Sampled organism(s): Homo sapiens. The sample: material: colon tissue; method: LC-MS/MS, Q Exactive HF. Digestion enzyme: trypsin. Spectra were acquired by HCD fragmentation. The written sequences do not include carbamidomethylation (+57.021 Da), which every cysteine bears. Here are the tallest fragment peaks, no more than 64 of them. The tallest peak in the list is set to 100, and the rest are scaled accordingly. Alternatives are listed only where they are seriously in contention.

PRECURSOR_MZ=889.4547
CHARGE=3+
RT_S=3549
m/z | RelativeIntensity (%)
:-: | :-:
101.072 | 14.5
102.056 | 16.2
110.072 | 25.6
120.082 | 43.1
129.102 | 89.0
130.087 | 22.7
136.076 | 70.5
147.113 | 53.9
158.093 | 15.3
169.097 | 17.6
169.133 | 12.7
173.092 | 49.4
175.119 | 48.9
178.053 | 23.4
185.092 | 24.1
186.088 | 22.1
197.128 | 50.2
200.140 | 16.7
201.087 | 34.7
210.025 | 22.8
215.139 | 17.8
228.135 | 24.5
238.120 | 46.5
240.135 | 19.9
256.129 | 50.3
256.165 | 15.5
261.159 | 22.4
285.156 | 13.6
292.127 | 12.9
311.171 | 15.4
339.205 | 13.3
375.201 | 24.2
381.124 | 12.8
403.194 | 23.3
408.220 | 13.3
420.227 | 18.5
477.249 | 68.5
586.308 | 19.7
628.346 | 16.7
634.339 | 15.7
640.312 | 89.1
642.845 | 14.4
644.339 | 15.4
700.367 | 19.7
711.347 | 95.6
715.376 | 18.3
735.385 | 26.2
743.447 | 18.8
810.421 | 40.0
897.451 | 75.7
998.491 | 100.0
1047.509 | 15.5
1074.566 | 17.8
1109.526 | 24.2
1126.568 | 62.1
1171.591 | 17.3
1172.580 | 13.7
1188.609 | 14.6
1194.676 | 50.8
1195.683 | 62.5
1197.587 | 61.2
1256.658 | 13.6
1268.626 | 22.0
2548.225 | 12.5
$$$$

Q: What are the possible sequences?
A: ERDKVLTAEELNAAQTSVAYGCIK
Reliability: 99%
Other possibilities: nothing close

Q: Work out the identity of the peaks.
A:
- y9, 998.49
- y6, 711.35
- y5, 640.31
- y1-18, 129.10
- y8, 897.45
- immonium Y, 136.08
- y4, 477.25
- y10, 1126.57
- y11, 1197.59
- y1, 147.11
- int(LT-18), 197.13
- int(TA), 173.09
- y7, 810.42
- int(AE), 201.09
- b13^2+, 735.39
- int(LN), 228.14
- y10-17, 1109.53
- y3-17, 403.19
- y1-17, 130.09
- int(NA), 186.09
- y12, 1268.63
- b10^2+, 586.31
- y3, 420.23
- int(LT), 215.14
- b10, 1171.59
- int(LN-28), 200.14
- b5, 628.35
- a1, 102.06
- b11-17^2+, 634.34
- int(NA-28), 158.09
- immonium Q, 101.07
- b11^2+, 642.85
- int(AYG), 292.13
- int(YGC), 381.12

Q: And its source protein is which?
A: Arginine--tRNA ligase, cytoplasmic (RARS1, P54136), residues 481 to 504.

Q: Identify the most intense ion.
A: m/z 998.491 is assigned as y9, that is, the last 9 residues (TSVAYGCIK), charge 1+.

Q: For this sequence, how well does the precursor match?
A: With a calculated m/z of 889.4533, the error comes to +1.6 ppm.